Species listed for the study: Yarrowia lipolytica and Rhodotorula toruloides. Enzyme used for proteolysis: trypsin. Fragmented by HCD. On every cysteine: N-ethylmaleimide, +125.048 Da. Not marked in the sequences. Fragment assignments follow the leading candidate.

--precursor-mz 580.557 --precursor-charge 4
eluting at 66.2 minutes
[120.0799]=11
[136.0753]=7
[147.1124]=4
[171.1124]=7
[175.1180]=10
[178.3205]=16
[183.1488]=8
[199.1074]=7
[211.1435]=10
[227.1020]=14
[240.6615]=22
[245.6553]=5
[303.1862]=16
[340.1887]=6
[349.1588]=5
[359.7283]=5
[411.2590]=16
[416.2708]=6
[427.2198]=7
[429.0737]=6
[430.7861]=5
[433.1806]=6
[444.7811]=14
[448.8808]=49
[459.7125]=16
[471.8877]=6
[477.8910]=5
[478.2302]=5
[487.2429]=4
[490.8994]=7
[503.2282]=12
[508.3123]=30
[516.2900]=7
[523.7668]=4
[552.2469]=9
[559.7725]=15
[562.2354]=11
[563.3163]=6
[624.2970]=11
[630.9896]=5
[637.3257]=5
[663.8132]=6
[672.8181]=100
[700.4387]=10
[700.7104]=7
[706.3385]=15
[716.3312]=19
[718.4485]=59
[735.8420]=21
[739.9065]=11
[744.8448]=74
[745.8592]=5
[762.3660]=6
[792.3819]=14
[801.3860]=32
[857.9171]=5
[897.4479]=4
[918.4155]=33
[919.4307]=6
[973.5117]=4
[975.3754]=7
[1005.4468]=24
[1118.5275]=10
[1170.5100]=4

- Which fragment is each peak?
  y(1) (175.1180), y(5) (706.3385), y(7) (918.4155), y(7)²⁺ (459.7125), y(8) (1005.4468), y(8)²⁺ (503.2282), y(9) (1118.5275), y(9)²⁺ (559.7725), y(10)²⁺ (624.2970), y(11)²⁺ (672.8181), y(11)³⁺ (448.8808), y(12)²⁺ (716.3312), y(12)³⁺ (477.8910), y(13)²⁺ (744.8448), y(14)²⁺ (801.3860), b(2) (211.1435), b(4) (411.2590), b(5) (508.3123), b(7) (718.4485), y(4)-NH3 (552.2469), y(11)-H2O²⁺ (663.8132), y(13)-H2O²⁺ (735.8420), y(14)-H2O²⁺ (792.3819), y(16)-H2O²⁺ (897.4479), b(7)-H2O (700.4387), a(2) (183.1488), int LG (171.1124), int TP (199.1074), int PE (227.1020), int PEL (340.1887), int SPEL (427.2198), y(12)³⁺+i (478.2302)

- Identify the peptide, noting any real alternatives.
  {"PLVTPPLLGSPELSPDHQHER": "confident, 99%"}

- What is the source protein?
  BY PROTMAP: gi|342320325|gb|EGU12266.1| Proteophosphoglycan ppg4 [Rhodotorula glutinis ATCC 204091] (FGENESH: predicted gene_16.158, A0A0K3CVF2, Rhodotorula toruloides), residues 18 to 38 (not unique: other genes encoding it, 2).